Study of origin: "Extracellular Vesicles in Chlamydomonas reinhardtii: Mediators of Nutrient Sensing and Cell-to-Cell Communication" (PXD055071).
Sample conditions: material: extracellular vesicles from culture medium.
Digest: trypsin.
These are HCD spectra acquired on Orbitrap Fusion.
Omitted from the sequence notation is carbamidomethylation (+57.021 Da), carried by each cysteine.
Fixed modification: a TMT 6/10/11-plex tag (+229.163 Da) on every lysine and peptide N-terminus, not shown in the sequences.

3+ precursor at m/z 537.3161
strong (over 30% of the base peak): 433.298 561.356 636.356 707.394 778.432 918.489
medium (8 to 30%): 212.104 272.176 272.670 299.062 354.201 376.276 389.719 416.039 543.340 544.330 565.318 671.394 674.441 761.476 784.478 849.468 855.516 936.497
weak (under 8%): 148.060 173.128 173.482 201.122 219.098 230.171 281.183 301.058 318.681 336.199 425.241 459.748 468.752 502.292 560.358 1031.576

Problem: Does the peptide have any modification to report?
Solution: No modification to report.

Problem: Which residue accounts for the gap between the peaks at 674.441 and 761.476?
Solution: A gap of 87.035 fits serine (S), residue mass 87.032.

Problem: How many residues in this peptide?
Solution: 12 residues in total.

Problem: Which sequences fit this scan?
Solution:
  TYAAAAASLQGK, 0.99

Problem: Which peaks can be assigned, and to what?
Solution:
y1	376.276
y2	433.298
y3	561.356
y3++	281.183
y4	674.441
y5	761.476
b3	565.318
b4	636.356
b5	707.394
b6	778.432
b7	849.468
b8	936.497
y3-NH3	544.330
y3-NH3++	272.670
b8-H2O	918.489
b9-H2O	1031.576
internal SL-CO	173.128
internal SL	201.122
intact tag	230.171